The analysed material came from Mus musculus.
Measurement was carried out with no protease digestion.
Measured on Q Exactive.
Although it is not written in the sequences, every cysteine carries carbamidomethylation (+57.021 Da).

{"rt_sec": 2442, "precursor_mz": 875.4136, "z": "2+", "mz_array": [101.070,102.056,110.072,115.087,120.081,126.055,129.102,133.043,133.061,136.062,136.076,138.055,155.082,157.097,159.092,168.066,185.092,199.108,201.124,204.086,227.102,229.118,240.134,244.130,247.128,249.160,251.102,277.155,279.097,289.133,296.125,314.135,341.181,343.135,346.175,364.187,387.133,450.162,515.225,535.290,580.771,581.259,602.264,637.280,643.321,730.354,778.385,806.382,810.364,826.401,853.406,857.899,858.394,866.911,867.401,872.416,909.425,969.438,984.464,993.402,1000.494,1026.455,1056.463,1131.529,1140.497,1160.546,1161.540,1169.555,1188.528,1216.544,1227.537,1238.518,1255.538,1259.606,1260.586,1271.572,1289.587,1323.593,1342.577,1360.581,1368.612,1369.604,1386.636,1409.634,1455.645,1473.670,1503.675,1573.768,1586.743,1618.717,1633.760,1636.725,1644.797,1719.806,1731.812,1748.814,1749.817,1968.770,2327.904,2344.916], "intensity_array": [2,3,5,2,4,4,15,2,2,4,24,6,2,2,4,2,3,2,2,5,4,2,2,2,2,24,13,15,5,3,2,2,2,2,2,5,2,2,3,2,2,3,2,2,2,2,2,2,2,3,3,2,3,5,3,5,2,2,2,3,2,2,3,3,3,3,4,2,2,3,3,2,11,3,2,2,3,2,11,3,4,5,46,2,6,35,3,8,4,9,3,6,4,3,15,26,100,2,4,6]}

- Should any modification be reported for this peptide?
  No, none.

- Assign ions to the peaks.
  y2 +DL (247.128) | y5 +YGN (581.259) | y7 +KY (872.416) | y8 +K (1000.494) | y9 +C (1160.546) | y9²⁺ (580.771) | y10 +E (1289.587) | y11 +P (1386.636) | y12 +S (1473.670) | y13 +L (1586.743) | b2 +YL (277.155) | b3 +S (364.187) | b9 (1169.555) | b12 +YGN (1503.675) | b13 +D (1618.717) | y2-H2O (229.118) | y10-H2O (1271.572) | y11-H2O (1368.612) | y11-NH3 (1369.604) | y12-H2O (1455.645) | b3-H2O (346.175) | a2 (249.160) | p-NH3²⁺ (866.911) | p (1749.817) | SPE-H2O internal (296.125) | SPE internal (314.135) | PEC internal (387.133) | YGND internal (450.162) | PECK internal (515.225) | PECKK internal (643.321) | PECKKY internal (806.382) | immonium E (102.056) | immonium C(cam) (133.043) | immonium Y (136.076) | y9 13C (1161.540)

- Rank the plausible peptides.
  YLSPECKKYYGNDL - 0.99

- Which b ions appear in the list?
  b2, b3, b9, b12 and b13.